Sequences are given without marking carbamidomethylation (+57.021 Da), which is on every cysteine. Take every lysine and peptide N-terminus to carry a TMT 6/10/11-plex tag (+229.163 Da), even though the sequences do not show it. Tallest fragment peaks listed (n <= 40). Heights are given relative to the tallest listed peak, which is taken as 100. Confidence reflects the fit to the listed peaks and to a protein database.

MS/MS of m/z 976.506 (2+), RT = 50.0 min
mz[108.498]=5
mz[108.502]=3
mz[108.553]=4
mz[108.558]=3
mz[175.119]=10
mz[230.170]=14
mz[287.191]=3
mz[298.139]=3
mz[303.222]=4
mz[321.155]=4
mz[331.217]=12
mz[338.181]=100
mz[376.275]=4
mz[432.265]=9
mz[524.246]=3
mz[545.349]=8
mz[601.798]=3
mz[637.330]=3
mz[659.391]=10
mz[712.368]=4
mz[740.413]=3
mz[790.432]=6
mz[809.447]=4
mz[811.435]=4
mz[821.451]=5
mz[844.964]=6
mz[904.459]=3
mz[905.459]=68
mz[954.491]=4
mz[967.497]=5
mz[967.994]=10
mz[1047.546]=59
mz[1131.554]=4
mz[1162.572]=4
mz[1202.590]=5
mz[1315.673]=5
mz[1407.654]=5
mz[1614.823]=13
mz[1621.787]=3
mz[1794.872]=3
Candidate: TTLNMDPEAIIADYR
Posterior probability: 0.99
PTMs: only the fixed ones
Organism: Oceanidesulfovibrio marinus
Order not fixed by the main ion series: P7-E8, A12-D13
What each peak is: y1 at 175.119 | intact tag at 230.170 | internal-PEA at 298.139 | a1 at 303.222 | y2-NH3 at 321.155 | b1 at 331.217 | y2 at 338.181 | b2 at 432.265 | y4 at 524.246 | b3 at 545.349 | y5 at 637.330 | b4 at 659.391 | b5 at 790.432 | y7 at 821.451 | b6 at 905.459 | p-H2O^2+ at 967.497 | p-NH3^2+ at 967.994 | y9 at 1047.546 | b8 at 1131.554 | y10 at 1162.572 | b9 at 1202.590 | b10 at 1315.673 | y12 at 1407.654 | b13 at 1614.823 | y14 at 1621.787

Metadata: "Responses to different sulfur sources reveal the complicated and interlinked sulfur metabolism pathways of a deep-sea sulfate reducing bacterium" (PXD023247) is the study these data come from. The sample material stems from Oceanidesulfovibrio marinus. Experimental condition: run type: fraction series; strain: CS1; material: cells. The proteins underwent trypsin digestion. Spectra from Q Exactive Plus, fragmentation method HCD.